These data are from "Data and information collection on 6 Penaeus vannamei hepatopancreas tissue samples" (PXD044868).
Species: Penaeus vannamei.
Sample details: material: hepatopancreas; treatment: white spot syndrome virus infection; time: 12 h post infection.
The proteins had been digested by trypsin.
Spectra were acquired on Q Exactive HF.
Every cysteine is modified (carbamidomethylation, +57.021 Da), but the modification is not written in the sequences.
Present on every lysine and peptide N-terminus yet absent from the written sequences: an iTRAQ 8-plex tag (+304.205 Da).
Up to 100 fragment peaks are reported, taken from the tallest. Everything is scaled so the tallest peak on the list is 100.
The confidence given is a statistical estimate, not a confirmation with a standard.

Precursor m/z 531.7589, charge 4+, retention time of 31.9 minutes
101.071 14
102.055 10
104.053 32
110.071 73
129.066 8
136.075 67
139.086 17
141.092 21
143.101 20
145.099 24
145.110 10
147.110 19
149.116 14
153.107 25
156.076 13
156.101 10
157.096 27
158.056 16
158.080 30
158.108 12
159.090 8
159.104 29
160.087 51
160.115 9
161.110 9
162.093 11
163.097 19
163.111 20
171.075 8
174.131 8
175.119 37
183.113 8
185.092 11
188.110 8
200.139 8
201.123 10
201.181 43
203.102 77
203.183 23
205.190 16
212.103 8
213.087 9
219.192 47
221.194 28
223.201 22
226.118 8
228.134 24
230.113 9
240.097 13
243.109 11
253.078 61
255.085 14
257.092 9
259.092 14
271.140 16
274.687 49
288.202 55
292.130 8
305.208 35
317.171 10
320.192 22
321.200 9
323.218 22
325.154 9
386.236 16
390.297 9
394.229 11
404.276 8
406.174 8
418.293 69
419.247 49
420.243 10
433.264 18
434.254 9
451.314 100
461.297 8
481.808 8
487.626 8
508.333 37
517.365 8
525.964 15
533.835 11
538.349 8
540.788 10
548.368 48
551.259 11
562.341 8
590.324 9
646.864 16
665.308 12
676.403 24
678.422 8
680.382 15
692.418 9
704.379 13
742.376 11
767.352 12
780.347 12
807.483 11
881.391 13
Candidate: NMDDTMEQYGSPK
How sure: 90%
Precursor error: -2.8 ppm | Matched intensity: 22% | Cleavages seen: 6 of 12 | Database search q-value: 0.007 | Observed mass: 2123.006 Da | Order not shown by the fragments: M2-D4, M6-Y9, G10-S11
Explained peaks: 451.314 y(1) +K; 548.368 y(2) +P; 274.687 y(2)^2; 692.418 y(4) +GS; 419.247 b(1) +N; 780.347 b(4) +MDD; 881.391 b(5) +T; 101.071 imm Q; 102.055 imm E; 104.053 imm M; 136.075 imm Y; 305.208 intact tag